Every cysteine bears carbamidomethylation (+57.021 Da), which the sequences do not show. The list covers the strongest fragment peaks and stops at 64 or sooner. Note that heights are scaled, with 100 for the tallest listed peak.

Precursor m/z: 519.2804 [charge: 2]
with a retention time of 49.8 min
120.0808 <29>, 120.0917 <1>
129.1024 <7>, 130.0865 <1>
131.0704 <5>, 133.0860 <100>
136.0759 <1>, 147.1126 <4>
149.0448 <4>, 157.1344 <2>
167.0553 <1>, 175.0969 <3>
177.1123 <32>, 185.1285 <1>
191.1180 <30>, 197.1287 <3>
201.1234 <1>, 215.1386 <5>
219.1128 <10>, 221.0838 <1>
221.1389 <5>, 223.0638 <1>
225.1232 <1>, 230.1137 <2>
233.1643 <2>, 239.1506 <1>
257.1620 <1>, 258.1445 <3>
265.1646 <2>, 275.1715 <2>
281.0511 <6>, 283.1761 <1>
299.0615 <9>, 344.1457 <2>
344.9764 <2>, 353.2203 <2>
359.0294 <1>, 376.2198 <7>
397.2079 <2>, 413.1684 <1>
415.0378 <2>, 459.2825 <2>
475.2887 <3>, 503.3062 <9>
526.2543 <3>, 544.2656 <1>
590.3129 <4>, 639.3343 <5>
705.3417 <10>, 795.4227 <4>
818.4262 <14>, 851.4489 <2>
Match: ELGVIESYK (90%)
Formula: C47H76N10O16
Calculated mass: 1036.5441 Da
Matched intensity: 10%
Cleavages seen: 5 of 8
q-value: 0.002
Stretches of unproven order: E1-L2, G3-V4, S7-Y8
Fragment ions:
120.0808 <29> "?", 120.0917 <1> "?"
129.1024 <7> "y1-H2O", 130.0865 <1> "y1-NH3"
131.0704 <5> "?", 133.0860 <100> "?"
136.0759 <1> "Imm-Y", 147.1126 <4> "y1"
149.0448 <4> "?", 157.1344 <2> "?"
167.0553 <1> "?", 175.0969 <3> "?"
177.1123 <32> "?", 185.1285 <1> "?"
191.1180 <30> "?", 197.1287 <3> "?"
201.1234 <1> "?", 215.1386 <5> "a2"
219.1128 <10> "?", 221.0838 <1> "?"
221.1389 <5> "?", 223.0638 <1> "?"
225.1232 <1> "b2-H2O", 230.1137 <2> "?"
233.1643 <2> "?", 239.1506 <1> "?"
257.1620 <1> "?", 258.1445 <3> "?"
265.1646 <2> "?", 275.1715 <2> "?"
281.0511 <6> "?", 283.1761 <1> "?"
299.0615 <9> "?", 344.1457 <2> "?"
344.9764 <2> "?", 353.2203 <2> "?"
359.0294 <1> "?", 376.2198 <7> "?"
397.2079 <2> "y3", 413.1684 <1> "?"
415.0378 <2> "?", 459.2825 <2> "?"
475.2887 <3> "?", 503.3062 <9> "?"
526.2543 <3> "y4", 544.2656 <1> "?"
590.3129 <4> "?", 639.3343 <5> "y5"
705.3417 <10> "?", 795.4227 <4> "y7"
818.4262 <14> "?", 851.4489 <2> "?"
Probable second peptide in the scan: AFLDDVTQK, charge 2, m/z 518.77; its peaks: b2 (219.1128), y2 (275.1715), y3 (376.2198), y4 (475.2887), y5 (590.3129), y6 (705.3417), y7 (818.4262)

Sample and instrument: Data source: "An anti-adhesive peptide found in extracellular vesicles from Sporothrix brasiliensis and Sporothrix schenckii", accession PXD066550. The biological source of the sample is Sporothrix sp. The protease used was trypsin. Spectra were recorded on Orbitrap Exploris 480 using HCD fragmentation.